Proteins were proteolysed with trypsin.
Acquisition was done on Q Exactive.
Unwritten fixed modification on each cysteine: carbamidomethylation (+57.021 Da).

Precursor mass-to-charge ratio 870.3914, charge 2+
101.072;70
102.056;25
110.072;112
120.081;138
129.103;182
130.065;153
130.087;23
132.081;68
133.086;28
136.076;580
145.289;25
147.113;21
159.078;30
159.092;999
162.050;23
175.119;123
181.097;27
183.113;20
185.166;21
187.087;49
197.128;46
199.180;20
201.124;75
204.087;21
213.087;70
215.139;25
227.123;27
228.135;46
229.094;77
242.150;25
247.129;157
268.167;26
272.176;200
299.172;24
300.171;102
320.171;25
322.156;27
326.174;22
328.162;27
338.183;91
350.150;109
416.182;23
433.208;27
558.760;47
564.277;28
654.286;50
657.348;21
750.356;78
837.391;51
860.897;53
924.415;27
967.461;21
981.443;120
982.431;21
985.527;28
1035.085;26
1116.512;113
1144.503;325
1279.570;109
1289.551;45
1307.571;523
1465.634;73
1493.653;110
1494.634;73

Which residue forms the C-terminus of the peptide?
Aspartate (D).

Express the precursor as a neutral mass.
Computed: 1738.768 Da. Method: (m/z − 1.00728) × 2.

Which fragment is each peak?
247.129 y2 +ID, 433.208 y3 +W, 201.124 b2 +LS, 338.183 b3 +H, 564.277 b5 +PE, 750.356 b6 +W, 837.391 b7 +S, 924.415 b8 +S, 981.443 b9 +G, 1144.503 b10 +Y, 1307.571 b11 +Y, 654.286 b11 2+, 1493.653 b12 +W, 183.113 b2-H2O, 320.171 b3-H2O, 1289.551 b11-H2O, 1116.512 a10, 1279.570 a11, 272.176 int. WI-CO, 300.171 int. WI, 322.156 int. YW-CO, 350.150 int. YW, 102.056 immonium E, 110.072 immonium H, 136.076 immonium Y, 159.092 immonium W

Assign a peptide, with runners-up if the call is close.
LSHPEWSSGYYWID
Confidence: very high, 99%

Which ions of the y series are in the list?
y2 and y3.

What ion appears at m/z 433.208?
Peak at m/z 433.208, assigned y3: the last 3 residues (WID), charge 1+.

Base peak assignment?
m/z 159.092 is labelled immonium W, which refers to the immonium ion of tryptophan.